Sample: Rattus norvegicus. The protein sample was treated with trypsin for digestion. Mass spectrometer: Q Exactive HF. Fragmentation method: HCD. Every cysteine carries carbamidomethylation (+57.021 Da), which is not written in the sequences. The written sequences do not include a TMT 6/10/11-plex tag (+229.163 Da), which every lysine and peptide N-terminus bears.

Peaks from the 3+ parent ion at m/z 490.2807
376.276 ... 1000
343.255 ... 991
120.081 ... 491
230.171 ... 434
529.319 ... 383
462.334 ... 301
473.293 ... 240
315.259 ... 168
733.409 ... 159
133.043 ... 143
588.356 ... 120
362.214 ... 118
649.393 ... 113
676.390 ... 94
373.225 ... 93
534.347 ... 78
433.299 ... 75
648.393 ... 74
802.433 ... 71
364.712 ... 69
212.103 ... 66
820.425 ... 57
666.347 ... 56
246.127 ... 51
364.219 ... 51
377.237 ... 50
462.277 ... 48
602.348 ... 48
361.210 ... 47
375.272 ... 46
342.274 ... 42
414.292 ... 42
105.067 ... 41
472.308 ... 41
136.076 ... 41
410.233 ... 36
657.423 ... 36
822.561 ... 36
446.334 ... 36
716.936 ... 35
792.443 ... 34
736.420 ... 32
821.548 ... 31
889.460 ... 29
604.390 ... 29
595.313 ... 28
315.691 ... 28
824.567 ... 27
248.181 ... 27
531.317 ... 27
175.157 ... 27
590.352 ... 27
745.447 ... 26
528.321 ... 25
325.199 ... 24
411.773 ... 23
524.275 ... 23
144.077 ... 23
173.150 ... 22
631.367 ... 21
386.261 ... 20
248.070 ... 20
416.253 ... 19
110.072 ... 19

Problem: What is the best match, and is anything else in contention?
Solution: LADFGSCLK
Confidence in the match: very strong, 99%

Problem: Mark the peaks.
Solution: 120.081 [immonium F], 133.043 [immonium C(cam)], 230.171 [tag ion], 248.070 [int. SC], 315.259 [a(1)], 325.199 [y(3)(2+)], 343.255 [b(1)], 376.276 [y(1)], 414.292 [b(2)], 529.319 [b(3)], 648.393 [a(4)], 649.393 [y(3)], 676.390 [b(4)], 733.409 [b(5)], 736.420 [y(4)], 802.433 [b(6)-H2O]

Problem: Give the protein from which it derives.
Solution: Serine/threonine-protein kinase MRCK alpha (Cdc42bpa, O54874), residues 217 to 225; it is shared, with other genes numbering 3.

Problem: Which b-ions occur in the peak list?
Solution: b1, b2, b3, b4 and b5.

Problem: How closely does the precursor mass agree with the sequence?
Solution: With a calculated m/z of 490.2793, the error comes to +2.8 ppm.

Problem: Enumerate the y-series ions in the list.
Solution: y1, y3 and y4.